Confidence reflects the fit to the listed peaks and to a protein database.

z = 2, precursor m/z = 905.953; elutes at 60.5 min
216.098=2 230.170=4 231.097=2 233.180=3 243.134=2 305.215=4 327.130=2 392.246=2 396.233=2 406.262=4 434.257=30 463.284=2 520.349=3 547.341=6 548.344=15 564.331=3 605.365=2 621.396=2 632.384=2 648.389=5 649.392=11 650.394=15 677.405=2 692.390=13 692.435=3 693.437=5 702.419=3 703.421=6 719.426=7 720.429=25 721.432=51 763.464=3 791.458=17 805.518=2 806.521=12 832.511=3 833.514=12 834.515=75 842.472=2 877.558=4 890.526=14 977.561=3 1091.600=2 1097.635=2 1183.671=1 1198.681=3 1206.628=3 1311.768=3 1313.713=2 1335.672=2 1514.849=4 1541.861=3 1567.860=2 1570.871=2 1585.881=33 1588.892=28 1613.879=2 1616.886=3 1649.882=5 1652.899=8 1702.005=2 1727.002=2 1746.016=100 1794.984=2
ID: (+304.21)-SATQVVSNDENTEL
ID confidence: 90%
Modified residues: a TMTpro tag on the N-terminus
Theoretical neutral mass: 1809.8917 Da
Share of listed intensity explained: 11%
Cleavages seen: 10 of 13
Source protein: Bridging integrator 2 (Bin2, Q68FR2)
Residues: 494-507
Species: Rattus norvegicus
Residues whose order the peaks leave open: N11-L14
Peak annotations: 243.134 [y2-H2O] | 305.215 [tag ion] | 392.246 [b1] | 463.284 [b2] | 564.331 [b3] | 692.390 [b4] | 763.464 [a5] | 791.458 [b5] | 890.526 [b6] | 977.561 [b7] | 1091.600 [b8] | 1206.628 [b9] | 1335.672 [b10]

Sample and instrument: The material is from Rattus norvegicus. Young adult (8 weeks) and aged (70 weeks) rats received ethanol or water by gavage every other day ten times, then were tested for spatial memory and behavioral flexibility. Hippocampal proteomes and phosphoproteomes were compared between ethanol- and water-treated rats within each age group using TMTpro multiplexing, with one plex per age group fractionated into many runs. Conditions of this sample: material: hippocampus; time: aged (70 weeks old at start); tmt mix: ethanol gavage and water gavage rats; fraction: 7. Proteins were cut into peptides with trypsin. MS instrument: Q Exactive HF.